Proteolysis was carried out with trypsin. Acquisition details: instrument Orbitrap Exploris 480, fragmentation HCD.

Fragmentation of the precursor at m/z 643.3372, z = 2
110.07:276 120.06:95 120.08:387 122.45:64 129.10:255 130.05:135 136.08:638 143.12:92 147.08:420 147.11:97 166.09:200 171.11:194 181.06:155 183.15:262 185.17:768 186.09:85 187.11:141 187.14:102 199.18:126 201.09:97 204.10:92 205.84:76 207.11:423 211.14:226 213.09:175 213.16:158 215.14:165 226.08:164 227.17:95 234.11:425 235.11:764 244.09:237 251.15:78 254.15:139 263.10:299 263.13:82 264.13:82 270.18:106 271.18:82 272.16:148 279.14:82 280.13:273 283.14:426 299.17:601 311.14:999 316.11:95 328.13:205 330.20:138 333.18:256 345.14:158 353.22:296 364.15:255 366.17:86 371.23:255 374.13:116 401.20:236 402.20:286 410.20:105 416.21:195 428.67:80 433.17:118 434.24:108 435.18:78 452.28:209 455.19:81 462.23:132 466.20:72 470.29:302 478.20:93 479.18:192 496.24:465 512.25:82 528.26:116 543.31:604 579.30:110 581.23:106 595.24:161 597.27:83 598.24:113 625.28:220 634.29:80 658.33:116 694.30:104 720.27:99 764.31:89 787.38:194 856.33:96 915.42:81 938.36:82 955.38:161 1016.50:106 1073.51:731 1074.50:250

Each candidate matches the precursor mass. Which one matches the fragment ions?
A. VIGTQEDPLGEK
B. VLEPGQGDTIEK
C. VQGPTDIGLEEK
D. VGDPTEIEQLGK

Best fit: A
b and y ions with a match: 11 for A, 3 for B, 2 for C and 1 for D.

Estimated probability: 0.99
What each peak is:
147.11: y1
333.18: y3
543.31: y5
658.33: y6
787.38: y7
915.42: y8
1016.50: y9
1073.51: y10
213.16: b2
270.18: b3
371.23: b4
129.10: y1-H2O
528.26: y10-H2O 2+
353.22: b4-H2O
185.17: a2
254.15: IGT-H2O internal
272.16: IGT internal